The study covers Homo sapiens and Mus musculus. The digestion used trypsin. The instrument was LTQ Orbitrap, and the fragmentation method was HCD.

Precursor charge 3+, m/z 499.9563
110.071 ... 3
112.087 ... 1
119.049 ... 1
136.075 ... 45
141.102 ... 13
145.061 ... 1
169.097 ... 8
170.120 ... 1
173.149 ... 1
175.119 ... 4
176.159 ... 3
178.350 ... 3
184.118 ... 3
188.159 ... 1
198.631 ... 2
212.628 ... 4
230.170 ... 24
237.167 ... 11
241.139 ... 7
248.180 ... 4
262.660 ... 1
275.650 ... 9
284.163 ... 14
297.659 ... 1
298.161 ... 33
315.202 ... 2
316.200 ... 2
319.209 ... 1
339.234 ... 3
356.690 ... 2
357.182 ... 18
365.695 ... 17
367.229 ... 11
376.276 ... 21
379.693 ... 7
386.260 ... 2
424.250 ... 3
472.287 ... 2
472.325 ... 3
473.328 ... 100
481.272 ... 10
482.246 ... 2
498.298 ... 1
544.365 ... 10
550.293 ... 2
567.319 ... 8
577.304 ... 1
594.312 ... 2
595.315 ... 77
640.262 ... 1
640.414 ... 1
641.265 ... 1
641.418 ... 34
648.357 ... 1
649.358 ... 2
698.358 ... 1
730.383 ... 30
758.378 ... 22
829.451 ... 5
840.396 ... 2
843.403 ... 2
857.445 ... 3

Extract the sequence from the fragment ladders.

Taking the precursor at m/z 499.9563 with its charge of 3+, we get a neutral mass of 1496.847 Da.

y series, read from the C-terminus, starting from water plus a proton (19.018):
y1 376.276: +357.258 = K(+229.16)
y2 473.328: +97.052 = P
y3 544.365: +71.037 = A
y4 641.418: +97.053 = P
Last y ion to MH+: 856.44 = an unassigned stretch

Take a proton (1.007) as the start and read the b series from the N-terminus:
b1 367.229: +366.222 = H with the terminal +229.16
b2 424.250: +57.021 = G
b3 481.272: +57.022 = G
b4 595.315: +114.043 = N
b5 758.378: +163.063 = Y
b6 857.445: +99.067 = V

The assignment is [TMT6plex]-HGGNYVPAPK[TMT6plex], and calculation gives its mass as 1496.851 Da.

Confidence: confident
Ions assigned: 110.071: imm(H); 136.075: imm(Y); 141.102: int(PA-CO); 169.097: int(PA); 184.118: b1²⁺; 212.628: b2²⁺; 230.170: whole tag; 237.167: y2²⁺; 241.139: b3²⁺; 298.161: b4²⁺; 339.234: a1; 367.229: b1; 376.276: y1; 379.693: b5²⁺; 424.250: b2; 473.328: y2; 481.272: b3; 544.365: y3; 567.319: a4; 577.304: b4-H2O; 595.315: b4; 641.418: y4; 730.383: a5; 758.378: b5; 829.451: a6; 857.445: b6